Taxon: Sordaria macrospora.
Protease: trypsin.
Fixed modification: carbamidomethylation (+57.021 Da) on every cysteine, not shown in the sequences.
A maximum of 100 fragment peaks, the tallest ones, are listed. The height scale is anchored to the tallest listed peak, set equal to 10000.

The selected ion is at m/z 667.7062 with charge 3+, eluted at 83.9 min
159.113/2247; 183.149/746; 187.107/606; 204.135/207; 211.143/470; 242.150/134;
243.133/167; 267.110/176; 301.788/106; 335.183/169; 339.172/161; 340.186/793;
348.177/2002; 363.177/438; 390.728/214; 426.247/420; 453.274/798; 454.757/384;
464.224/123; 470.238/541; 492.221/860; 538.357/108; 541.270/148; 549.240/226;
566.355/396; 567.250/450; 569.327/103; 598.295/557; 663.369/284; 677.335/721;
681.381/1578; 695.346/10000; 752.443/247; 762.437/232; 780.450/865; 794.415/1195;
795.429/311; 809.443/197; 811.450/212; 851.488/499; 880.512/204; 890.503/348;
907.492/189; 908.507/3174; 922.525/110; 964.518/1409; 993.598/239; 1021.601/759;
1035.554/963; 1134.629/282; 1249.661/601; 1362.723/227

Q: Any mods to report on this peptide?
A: No, nothing to report.

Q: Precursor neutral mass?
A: 2000.097 Da. Working: subtract the proton mass 1.00728 from the m/z, then multiply by 3.

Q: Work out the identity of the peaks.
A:
695.35: y7
159.11: a2
348.18: y7(2+)
681.38: int. PIELLD
964.52: y10
794.42: y8
1035.55: y11
492.22: int. PGAHE
453.27: int. PIEL
340.19: int. PIE
183.15: int. PI-28
677.34: y7-18
187.11: b2
1249.66: y13
598.30: y6
470.24: y4
211.14: int. PI
363.18: int. PGAH
566.36: int. PIELL
890.50: b18-18(2+)
1134.63: y12
752.44: b7
1362.72: y14
549.24: int. PGAHEG
204.14: y2
907.49: y9
267.11: int. HE
243.13: int. IE
339.17: y7-18(2+)
541.27: y5
242.15: int. AGL

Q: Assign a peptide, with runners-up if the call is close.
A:
  SVPIELLDVAGLVPGAHEGK, probability 99%

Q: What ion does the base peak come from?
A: m/z 695.346 is identified as y7, representing the last 7 residues (PGAHEGK), charge 1+.